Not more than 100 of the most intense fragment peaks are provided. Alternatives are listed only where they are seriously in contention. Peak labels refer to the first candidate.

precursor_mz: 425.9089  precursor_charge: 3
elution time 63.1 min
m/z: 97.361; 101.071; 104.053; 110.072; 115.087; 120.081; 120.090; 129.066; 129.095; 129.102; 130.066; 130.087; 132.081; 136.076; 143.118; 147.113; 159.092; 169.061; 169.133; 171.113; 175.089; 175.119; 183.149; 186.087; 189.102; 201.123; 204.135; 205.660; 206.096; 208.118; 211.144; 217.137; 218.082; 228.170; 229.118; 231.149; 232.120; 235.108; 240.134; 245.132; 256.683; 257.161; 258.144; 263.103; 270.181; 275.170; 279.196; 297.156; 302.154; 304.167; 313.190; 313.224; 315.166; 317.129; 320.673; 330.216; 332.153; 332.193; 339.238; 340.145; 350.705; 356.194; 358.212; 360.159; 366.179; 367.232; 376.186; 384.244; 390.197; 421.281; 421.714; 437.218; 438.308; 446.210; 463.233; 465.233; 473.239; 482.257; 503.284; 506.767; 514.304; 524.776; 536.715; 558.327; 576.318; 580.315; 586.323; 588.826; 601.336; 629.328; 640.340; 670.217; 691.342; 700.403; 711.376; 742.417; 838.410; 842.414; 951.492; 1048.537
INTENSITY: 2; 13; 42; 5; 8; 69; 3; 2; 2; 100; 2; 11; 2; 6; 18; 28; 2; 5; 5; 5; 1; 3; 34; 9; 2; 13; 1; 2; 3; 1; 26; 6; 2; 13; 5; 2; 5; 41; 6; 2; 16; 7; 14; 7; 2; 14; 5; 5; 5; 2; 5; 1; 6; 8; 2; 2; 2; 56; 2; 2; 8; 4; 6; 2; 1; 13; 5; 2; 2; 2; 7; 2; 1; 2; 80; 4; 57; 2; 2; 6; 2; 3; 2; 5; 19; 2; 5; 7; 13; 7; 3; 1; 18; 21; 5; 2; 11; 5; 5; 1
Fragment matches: y1 +K (147.113) | y2 +Q (275.170) | y3 +G (332.193) | y4 +M (463.233) | y4^2 (232.120) | y5 +I (576.318) | y6 +D (691.342) | y7 +F (838.410) | y8 +L (951.492) | y9 +P (1048.537) | y9^2 (524.776) | y10^2 +K (588.826) | b2 +VK (228.170) | b4 +PL (438.308) | b6 +FD (700.403) | b6^2 (350.705) | y1-18 (129.102) | y1-17 (130.087) | y2-18 (257.161) | y2-17 (258.144) | y3-17 (315.166) | y4-17 (446.210) | y10-17^2 (580.315) | b2-17 (211.144) | b4-17 (421.281) | GQ internal (186.087) | DI-28 internal (201.123) | IM-28 internal (217.137) | DI internal (229.118) | FD-28 internal (235.108) | IM internal (245.132) | FD internal (263.103) | IMG internal (302.154) | MGQ internal (317.129) | KPL internal (339.238) | PLF internal (358.212) | DIM internal (360.159) | LFD internal (376.186) | PLFD internal (473.239) | PLFDI internal (586.323) | Q immonium (101.071) | M immonium (104.053) | F immonium (120.081)
Top hit: VKPLFDIMGQK, probability 0.99
Error: -0.6 ppm; Bond coverage: 10 of 10; Organism: Paracoccus denitrificans; Residues whose order the peaks leave open: none

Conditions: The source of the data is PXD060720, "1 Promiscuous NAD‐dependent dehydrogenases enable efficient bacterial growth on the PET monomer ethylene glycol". Sample species: Paracoccus denitrificans SD1. The sample: material: cells. Proteolytic enzyme: trypsin. Instrument: Orbitrap Exploris 480 (fragmentation by HCD).